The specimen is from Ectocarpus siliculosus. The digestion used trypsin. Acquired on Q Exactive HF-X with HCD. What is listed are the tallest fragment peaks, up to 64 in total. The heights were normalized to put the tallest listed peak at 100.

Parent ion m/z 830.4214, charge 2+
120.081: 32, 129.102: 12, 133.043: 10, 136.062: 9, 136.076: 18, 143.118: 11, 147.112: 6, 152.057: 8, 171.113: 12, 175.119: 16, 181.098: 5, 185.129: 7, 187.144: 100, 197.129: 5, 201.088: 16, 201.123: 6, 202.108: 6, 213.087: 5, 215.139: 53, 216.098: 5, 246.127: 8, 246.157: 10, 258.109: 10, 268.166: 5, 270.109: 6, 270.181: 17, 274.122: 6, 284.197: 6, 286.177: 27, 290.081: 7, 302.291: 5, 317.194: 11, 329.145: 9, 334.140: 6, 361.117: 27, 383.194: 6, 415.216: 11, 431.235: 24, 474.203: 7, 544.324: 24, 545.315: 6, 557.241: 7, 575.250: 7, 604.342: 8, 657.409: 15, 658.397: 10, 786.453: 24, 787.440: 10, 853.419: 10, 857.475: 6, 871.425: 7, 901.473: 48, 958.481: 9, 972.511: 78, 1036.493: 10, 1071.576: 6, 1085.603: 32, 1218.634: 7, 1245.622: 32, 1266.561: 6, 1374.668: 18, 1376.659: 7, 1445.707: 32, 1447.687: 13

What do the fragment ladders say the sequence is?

Converting the precursor at m/z 830.4214 (2+) to neutral mass gives 1658.828 Da.

Take water plus a proton (19.018) as the start and read the y series from the C-terminus:
y1 175.119: +156.101 = R
y2 246.157: +71.038 = A
y3 317.194: +71.037 = A
y4 431.235: +114.041 = N
y5 544.324: +113.089 = L/I
y6 657.409: +113.085 = L/I
y7 786.453: +129.044 = E
y8 901.473: +115.020 = D
y9 972.511: +71.038 = A
y10 1085.603: +113.092 = L/I
y11 1245.622: +160.019 = C(+57.02)
y12 1374.668: +129.046 = E
y13 1445.707: +71.039 = A
Final y -> MH+: 214.13 = a gap that could be L/I + T

The b series is read from the N-terminus and starts from a proton (1.007):
b2 215.139: +214.132 = a gap that could be L/I + T
b3 286.177: +71.038 = A
b4 415.216: +129.039 = E
b5 575.250: +160.034 = C(+57.02)

What the steps support is [214.132 Da]AEC(+57.02)LADELLNAAR; they leave the rest open. Read L as L or I.

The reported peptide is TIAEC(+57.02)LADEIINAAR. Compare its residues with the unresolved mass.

214.132 Da is TI, whose residues add up to 214.132.
The peptide's calculated mass is 1658.830 Da.

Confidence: 0.99
Identified fragments:
175.119	y1
246.157	y2
317.194	y3
431.235	y4
544.324	y5
657.409	y6
786.453	y7
901.473	y8
972.511	y9
1085.603	y10
1245.622	y11
1374.668	y12
1445.707	y13
215.139	b2
286.177	b3
415.216	b4
575.250	b5
197.129	b2-H2O
268.166	b3-H2O
557.241	b5-H2O
187.144	a2
185.129	internal-IA
201.088	internal-AE
246.127	internal-C(+57.02)L-CO
274.122	internal-C(+57.02)L
290.081	internal-EC(+57.02)
361.117	internal-AEC(+57.02)
474.203	internal-IAEC(+57.02)
133.043	C(cam) immonium